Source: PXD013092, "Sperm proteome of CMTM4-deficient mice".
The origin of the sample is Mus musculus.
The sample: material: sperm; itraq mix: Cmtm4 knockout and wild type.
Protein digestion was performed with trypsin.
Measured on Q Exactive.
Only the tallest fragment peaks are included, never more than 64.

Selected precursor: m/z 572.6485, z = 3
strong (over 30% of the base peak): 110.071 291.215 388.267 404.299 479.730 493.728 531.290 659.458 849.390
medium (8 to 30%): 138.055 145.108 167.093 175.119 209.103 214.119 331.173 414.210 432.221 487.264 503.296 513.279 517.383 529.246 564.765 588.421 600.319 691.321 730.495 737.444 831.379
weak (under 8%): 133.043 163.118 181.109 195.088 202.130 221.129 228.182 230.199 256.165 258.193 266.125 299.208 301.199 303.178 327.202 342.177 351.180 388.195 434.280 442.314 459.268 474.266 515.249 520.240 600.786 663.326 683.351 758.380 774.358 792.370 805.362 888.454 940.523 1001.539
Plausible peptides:
1. [+144.1021]-GETVC[+57.0215]TGHAAAILK[+144.1021] (99%)
Mods: an iTRAQ 4-plex tag on the N-terminus, carbamidomethylation on C5 and an iTRAQ 4-plex tag on K14; Elemental formula: C68[13C]6H126N20[15N]2O22S; Calculated monoisotopic mass: 1714.9280 Da; Precursor mass error: -2.5 ppm; Backbone bonds with an ion: 13 of 13; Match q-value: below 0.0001; Protein match: Chaperonin containing TCP1 subunit 8-like 1 (Cct8l1, Q80YT3); Protein positions: 74-87; Measured neutral mass: 1714.924 Da
Fragment ions: 110.071: immonium H, 133.043: immonium C(cam), 145.108: cleaved tag, 167.093: int GH-CO, 181.109: int HA-CO, 195.088: int GH, 202.130: b1, 209.103: int HA, 214.119: int AAA, 256.165: int AAI, 266.125: int GHA, 291.215: y1, 303.178: a2, 327.202: int AAAI, 331.173: b2, 351.180: int HAAA, 404.299: y2, 414.210: b3-H2O, 432.221: b3, 434.280: y7++, 493.728: b8++, 503.296: a4, 513.279: b4-H2O, 517.383: y3, 520.240: b9-H2O++, 529.246: b9++, 531.290: b4, 564.765: b10++, 588.421: y4, 659.458: y5, 663.326: a5, 691.321: b5, 730.495: y6, 774.358: b6-H2O, 792.370: b6, 831.379: b7-H2O, 849.390: b7